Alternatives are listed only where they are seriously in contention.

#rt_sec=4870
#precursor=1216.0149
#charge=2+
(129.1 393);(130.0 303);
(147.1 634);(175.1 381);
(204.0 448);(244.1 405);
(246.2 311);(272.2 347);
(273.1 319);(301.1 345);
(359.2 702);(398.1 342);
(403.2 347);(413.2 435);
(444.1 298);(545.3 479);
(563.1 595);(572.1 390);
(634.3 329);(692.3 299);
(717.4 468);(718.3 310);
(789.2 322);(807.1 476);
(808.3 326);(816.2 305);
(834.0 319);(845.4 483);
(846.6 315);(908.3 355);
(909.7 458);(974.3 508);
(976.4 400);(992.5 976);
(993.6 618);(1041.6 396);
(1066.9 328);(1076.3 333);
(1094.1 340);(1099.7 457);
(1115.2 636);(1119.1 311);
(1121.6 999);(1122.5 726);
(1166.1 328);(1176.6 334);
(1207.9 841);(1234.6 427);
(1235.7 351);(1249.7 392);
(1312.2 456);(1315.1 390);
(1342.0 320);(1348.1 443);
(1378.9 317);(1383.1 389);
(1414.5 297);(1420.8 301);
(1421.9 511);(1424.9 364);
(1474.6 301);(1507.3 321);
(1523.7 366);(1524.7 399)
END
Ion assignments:
147.1  y(1) +K
246.2  y(2) +V
359.2  y(3) +I
717.4  y(6) +NDE
845.4  y(7) +Q
992.5  y(8) +F
1121.6  y(9) +E
1234.6  y(10) +L
1420.8  y(12) +GE
1523.7  y(13) +C
301.1  b(4)
563.1  b(6) +DF
692.3  b(7) +E
908.3  b(9) +DT
129.1  y(1)-H2O
398.1  b(5)-H2O
846.6  y(7) 13C
993.6  y(8) 13C
1122.5  y(9) 13C
1235.7  y(10) 13C
1524.7  y(13) 13C
What it could be:
- GGGEDFEDTCGELEFQNDEIVK	high, 99%
Molecular formula: C102H151N25O42S | Theoretical neutral mass: 2430.0169 Da | Precursor error: -0.7 ppm | Cleavages seen: 13 of 21 | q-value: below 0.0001 | Species: Mus musculus | Order not fixed by the main ion series: G1-E4, D5-F6, D8-T9, G11-E12, N17-E19

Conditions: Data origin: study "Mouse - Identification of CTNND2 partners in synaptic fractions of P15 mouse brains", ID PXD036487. Organism: Mus musculus. The sample: strain: Swiss; material: brain synaptic membrane fraction; time: postnatal day 15. The digest was prepared with trypsin. Mass spectrometer: Orbitrap Fusion. Fragmentation method: HCD. Fragments were measured at unit resolution, so match them within 0.5 m/z.